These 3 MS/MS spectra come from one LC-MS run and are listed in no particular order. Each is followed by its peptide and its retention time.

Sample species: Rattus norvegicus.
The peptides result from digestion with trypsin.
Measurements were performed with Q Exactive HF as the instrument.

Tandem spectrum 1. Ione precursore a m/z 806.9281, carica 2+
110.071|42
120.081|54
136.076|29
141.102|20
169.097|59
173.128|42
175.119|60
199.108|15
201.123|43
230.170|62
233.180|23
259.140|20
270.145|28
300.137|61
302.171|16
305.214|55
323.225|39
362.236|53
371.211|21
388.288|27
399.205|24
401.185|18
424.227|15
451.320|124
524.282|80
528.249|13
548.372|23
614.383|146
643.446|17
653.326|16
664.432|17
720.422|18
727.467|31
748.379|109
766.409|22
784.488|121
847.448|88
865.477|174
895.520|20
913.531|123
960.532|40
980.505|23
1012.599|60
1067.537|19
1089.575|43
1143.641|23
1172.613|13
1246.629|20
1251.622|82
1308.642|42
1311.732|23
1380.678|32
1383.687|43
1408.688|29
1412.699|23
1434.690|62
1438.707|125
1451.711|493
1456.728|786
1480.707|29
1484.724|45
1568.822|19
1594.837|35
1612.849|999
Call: [+304.2071]-GPSSDVIETFTR
Confidence in the match: confident
Peak annotations: {"120.081": "imm F", "175.119": "y_1+", "259.140": "y_2-NH3+", "305.214": "whole tag", "362.236": "b_1+", "524.282": "y_4+", "653.326": "y_5+", "748.379": "b_5+", "766.409": "y_6+", "847.448": "b_6+", "865.477": "y_7+", "960.532": "b_7+", "980.505": "y_8+", "1067.537": "y_9+", "1089.575": "b_8+", "1172.613": "b_9-H2O+", "1251.622": "y_11+", "1612.849": "precursor+"}
Elution time: 65.6 minutes

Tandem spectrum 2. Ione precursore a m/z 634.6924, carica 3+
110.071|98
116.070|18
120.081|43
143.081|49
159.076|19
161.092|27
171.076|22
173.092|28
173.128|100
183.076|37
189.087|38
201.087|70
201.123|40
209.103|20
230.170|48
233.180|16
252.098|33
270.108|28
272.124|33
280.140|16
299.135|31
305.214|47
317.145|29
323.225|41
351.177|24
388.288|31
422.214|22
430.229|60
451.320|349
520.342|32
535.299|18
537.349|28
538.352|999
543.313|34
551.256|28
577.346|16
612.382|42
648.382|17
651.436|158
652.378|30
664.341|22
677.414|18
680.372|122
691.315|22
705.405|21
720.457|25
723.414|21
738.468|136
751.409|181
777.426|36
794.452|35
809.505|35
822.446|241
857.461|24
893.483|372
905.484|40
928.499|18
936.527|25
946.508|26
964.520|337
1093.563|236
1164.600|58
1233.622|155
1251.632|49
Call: STQLLHAAAAEASLSK[+304.2071]
Confidence in the match: confident
Peak annotations: {"110.071": "imm H", "143.081": "internal AA", "159.076": "internal AS", "161.092": "a_2+", "171.076": "b_2-H2O+", "173.092": "internal AE-CO", "173.128": "internal SL-CO", "183.076": "internal AE-H2O", "189.087": "b_2+", "201.087": "internal AE", "201.123": "internal SL", "209.103": "internal HA", "272.124": "internal AAE", "280.140": "internal HAA", "299.135": "b_3-H2O+", "305.214": "whole tag", "317.145": "b_3+", "351.177": "internal HAAA", "430.229": "b_4+", "451.320": "y_1+", "520.342": "y_2-H2O+", "538.352": "y_2+", "543.313": "b_5+", "651.436": "y_3+", "652.378": "a_6+", "680.372": "b_6+", "720.457": "y_4-H2O+", "723.414": "a_7+", "738.468": "y_4+", "751.409": "b_7+", "794.452": "a_8+", "809.505": "y_5+", "822.446": "b_8+", "893.483": "b_9+", "936.527": "a_10+", "946.508": "b_10-H2O+", "964.520": "b_10+", "1093.563": "b_11+", "1164.600": "b_12+", "1233.622": "b_13-H2O+", "1251.632": "b_13+"}
Elution time: 50.2 minutes

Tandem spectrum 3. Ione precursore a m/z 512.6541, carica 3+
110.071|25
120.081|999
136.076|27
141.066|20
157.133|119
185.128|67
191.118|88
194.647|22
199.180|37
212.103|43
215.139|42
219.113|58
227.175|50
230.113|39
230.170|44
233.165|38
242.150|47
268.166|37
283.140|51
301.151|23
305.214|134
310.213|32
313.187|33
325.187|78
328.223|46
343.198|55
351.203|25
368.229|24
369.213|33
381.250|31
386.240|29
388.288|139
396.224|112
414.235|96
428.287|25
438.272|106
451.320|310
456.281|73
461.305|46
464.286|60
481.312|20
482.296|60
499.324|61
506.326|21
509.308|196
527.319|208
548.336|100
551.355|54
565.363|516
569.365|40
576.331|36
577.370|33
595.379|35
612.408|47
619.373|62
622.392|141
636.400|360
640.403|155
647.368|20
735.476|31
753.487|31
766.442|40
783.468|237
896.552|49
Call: LAGATLLIFANK[+304.2071]
Confidence in the match: confident
Peak annotations: {"120.081": "imm F", "157.133": "a_2+", "185.128": "b_2+", "191.118": "internal FA-CO", "199.180": "internal LL-CO", "212.103": "internal GAT-H2O", "215.139": "internal TL", "219.113": "internal FA", "227.175": "internal LL", "230.113": "internal GAT", "242.150": "b_3+", "301.151": "internal AGAT", "305.214": "whole tag", "310.213": "internal TLL-H2O", "313.187": "b_4+", "328.223": "internal TLL", "343.198": "internal GATL", "386.240": "a_5+", "396.224": "b_5-H2O+", "414.235": "b_5+", "451.320": "y_1+", "499.324": "a_6+", "509.308": "b_6-H2O+", "527.319": "b_6+", "548.336": "y_2-NH3+", "565.363": "y_2+", "612.408": "a_7+", "619.373": "y_3-NH3+", "622.392": "b_7-H2O+", "636.400": "y_3+", "640.403": "b_7+", "735.476": "b_8-H2O+", "753.487": "b_8+", "766.442": "y_4-NH3+", "783.468": "y_4+", "896.552": "y_5+"}
Elution time: 85.5 minutes